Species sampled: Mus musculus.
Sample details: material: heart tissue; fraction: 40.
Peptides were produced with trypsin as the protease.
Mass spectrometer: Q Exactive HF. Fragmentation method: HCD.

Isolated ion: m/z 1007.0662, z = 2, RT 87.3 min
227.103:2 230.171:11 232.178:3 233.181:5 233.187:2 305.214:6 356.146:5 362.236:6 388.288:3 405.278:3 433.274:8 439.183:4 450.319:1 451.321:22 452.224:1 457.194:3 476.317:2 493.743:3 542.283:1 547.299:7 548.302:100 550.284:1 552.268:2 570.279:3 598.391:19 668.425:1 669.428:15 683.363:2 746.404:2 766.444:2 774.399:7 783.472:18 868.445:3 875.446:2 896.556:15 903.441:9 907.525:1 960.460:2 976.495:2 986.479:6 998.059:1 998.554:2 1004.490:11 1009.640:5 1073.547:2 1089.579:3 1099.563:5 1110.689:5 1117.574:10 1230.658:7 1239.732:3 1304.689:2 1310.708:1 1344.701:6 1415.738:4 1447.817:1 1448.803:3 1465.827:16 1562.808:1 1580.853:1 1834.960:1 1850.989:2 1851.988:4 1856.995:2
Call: [TMTpro]-GADPEETILNAFK[TMTpro] 0.99
Mods: a TMTpro tag on the N-terminus and a TMTpro tag on K13
Chemical formula: C78[13C]14H147N17[15N]4O28
Theoretical neutral mass: 2012.1076 Da
Precursor mass error: +5.1 ppm
Explained intensity: 84%
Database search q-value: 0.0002
Protein match: Myosin regulatory light chain 2, ventricular/cardiac muscle isoform (Myl2, P51667)
Position in protein: 92-104
Protein's organism: Mus musculus
Neutral mass: 2012.118 Da
Annotated peaks:
y1	451.321
y2	598.391
y3	669.428
y4	783.472
y5	896.556
y6	1009.640
y7	1110.689
y8	1239.732
y10	1465.827
y11	1580.853
b1	362.236
b2	433.274
b3	548.302
b5	774.399
b6	903.441
b7	1004.490
b8	1117.574
b9	1230.658
b10	1344.701
b11	1415.738
b12	1562.808
y4-17	766.444
y10-18	1447.817
y10-17	1448.803
b7-18	986.479
b8-18	1099.563
a2	405.278
a5	746.404
a6	875.446
a7	976.495
a8	1089.579
prec-18^2	998.059
prec-17^2	998.554
internal PE	227.103
internal PEE	356.146
internal PEET	457.194
internal PEETI	570.279
internal PEETIL	683.363
cleaved tag	305.214